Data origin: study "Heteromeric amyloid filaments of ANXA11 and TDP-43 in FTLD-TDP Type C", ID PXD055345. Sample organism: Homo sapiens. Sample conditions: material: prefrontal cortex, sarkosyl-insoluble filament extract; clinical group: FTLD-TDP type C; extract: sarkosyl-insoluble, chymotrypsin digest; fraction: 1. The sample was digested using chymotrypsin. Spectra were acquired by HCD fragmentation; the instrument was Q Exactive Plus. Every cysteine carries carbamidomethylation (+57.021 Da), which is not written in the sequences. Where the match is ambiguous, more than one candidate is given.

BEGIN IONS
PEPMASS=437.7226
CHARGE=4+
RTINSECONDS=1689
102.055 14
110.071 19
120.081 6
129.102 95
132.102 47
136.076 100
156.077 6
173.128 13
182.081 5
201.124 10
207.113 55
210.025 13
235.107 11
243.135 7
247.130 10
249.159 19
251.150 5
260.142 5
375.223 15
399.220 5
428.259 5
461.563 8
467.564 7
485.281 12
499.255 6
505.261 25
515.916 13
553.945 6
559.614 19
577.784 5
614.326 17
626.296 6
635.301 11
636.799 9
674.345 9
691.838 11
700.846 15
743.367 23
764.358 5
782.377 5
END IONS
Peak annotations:
y1 +L: 132.102
y2 +D: 247.130
y3 +K: 375.223
y5 +EM: 635.301
y6 +E: 764.358
y10(2+): 636.799
y11(2+) +K: 700.846
y11(3+): 467.564
y12(3+) +L: 505.261
y13(3+) +Y: 559.614
b2 +AY: 235.107
y11-H2O(2+): 691.838
a2: 207.113
internal MK: 260.142
E immonium: 102.055
H immonium: 110.071
Y immonium: 136.076
Top candidate: AYLKKNHEEEMKDL
Probability: 99%
Close rivals: nothing close
Mods: none; Molecular formula: C76H122N20O25S; Matched intensity: 56%; Cleavages seen: 9 of 13; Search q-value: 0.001; Source protein: Keratin, type I cytoskeletal 10 (KRT10, P13645); Residues: 281-294; Taxon: Homo sapiens; Measured neutral mass: 1746.861 Da